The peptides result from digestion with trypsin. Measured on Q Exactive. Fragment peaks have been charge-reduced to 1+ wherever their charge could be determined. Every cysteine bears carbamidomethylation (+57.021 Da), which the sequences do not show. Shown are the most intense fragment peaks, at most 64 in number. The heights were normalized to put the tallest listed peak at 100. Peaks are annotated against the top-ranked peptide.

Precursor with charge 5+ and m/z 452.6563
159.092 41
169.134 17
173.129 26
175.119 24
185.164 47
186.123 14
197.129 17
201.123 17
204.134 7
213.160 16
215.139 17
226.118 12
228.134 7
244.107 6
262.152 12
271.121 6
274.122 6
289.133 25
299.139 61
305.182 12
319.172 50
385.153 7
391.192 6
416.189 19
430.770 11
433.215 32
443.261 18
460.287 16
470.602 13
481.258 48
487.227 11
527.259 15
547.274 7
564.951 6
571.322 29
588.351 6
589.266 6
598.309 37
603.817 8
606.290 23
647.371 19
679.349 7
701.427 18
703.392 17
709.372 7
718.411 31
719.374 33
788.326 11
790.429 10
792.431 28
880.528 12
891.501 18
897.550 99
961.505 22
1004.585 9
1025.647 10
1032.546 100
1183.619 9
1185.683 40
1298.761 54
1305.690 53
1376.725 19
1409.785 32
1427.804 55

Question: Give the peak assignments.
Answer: 228.13 is b2, 443.26 is y4-NH3, 460.29 is y4, 481.26 is b8++, 571.32 is y5-NH3, 588.35 is y5, 701.43 is y6, 719.37 is b6, 880.53 is y8-NH3, 897.55 is y8, 961.51 is b8, 1025.65 is y9, 1185.68 is y10, 1298.76 is y11, 1409.79 is y12-H2O, 1427.80 is y12

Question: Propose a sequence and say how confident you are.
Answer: LNKFESLELCKPVLQQGKK 0.98

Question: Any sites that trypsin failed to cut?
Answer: The chain stayed uncut after K3 and K18, which makes 2.